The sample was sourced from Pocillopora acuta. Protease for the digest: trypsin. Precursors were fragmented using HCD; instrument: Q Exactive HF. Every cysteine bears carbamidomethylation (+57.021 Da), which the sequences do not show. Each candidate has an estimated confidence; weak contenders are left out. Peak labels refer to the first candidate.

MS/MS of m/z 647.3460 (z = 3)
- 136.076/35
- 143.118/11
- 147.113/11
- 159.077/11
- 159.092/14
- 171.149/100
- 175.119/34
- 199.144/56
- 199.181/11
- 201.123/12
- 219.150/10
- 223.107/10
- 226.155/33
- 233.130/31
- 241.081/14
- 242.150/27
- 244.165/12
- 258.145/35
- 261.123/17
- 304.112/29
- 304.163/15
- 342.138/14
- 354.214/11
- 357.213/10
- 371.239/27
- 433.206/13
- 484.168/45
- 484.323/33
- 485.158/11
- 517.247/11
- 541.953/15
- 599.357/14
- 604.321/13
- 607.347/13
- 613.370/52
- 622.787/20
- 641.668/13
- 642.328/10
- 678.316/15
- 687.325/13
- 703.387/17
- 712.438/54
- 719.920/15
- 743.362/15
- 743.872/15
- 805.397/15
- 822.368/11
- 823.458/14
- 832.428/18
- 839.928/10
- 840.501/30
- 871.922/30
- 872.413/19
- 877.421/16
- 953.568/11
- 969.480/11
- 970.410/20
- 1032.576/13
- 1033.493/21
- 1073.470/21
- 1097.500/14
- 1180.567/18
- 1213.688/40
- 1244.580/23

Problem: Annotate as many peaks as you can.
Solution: 175.12 (y1 +R), 371.24 (y3 +PV), 484.32 (y4 +L), 613.37 (y5 +E), 712.44 (y6 +V), 840.50 (y7 +Q), 953.57 (y8 +L), 1213.69 (y10 +PY), 607.35 (y10(2+)), 719.92 (y12(2+) +PK), 354.21 (y3-17), 823.46 (y7-17), 241.08 (b2-17), 484.17 (b4-18), 485.16 (b4-17), 970.41 (b8-17), 641.67 (precursor-17(3+)), 599.36 (internal-PKPYL), 136.08 (Y immonium)

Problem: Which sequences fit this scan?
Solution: QEEDPKPYLQVELPVR
Estimated probability: 0.90

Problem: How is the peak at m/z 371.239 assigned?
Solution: For m/z 371.239, the assignment is y3: the last 3 residues (PVR), charge 1+.